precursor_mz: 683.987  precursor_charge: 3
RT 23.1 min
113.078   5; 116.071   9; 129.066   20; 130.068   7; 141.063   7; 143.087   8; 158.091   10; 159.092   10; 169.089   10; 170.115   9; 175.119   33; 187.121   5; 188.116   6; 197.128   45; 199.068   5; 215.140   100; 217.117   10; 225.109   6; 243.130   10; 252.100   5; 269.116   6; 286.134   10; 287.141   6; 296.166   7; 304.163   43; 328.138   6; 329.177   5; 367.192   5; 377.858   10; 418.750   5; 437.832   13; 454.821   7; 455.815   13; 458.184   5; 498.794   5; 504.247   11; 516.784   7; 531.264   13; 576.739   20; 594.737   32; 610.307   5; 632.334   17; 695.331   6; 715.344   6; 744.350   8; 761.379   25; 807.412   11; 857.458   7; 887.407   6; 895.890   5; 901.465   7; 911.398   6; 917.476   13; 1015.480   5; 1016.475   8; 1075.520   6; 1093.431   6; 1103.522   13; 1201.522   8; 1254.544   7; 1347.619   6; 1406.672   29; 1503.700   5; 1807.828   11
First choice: EIANTDSTWDREKAEER (prob. 99%)
Modified residues: none
Elemental formula: C84H132N26O34
Backbone bonds with an ion: 8 of 16
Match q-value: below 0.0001
Source protein: Chaperonin GroEL 1 (groEL1, Q8NSS0)
Location: 350-366
Order not shown by the fragments: E1-I2, A3-D6, S7-D10, A14-E15
Fragment annotation:
158.091	y1-17
159.092	imm. W
175.119	y1
215.140	a2
243.130	b2
296.166	b3-18
304.163	y2
504.247	y4
632.334	y5
695.331	y11-17^2
744.350	y6-17
761.379	y6
895.890	y15-17^2
917.476	y7
1015.480	y8-17
1406.672	y11
1503.700	y12-18
1807.828	y15

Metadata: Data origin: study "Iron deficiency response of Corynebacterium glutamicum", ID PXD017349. The origin of the sample is Corynebacterium glutamicum ATCC 13032. Sample conditions: strain: ATCC 13032; genotype: wild type; material: cells; medium: glucose minimal medium; time: late exponential phase; treatment: regular iron; dose: 36 µM iron. The peptides come from proteins digested with trypsin. The mass spectrometer was TripleTOF 6600.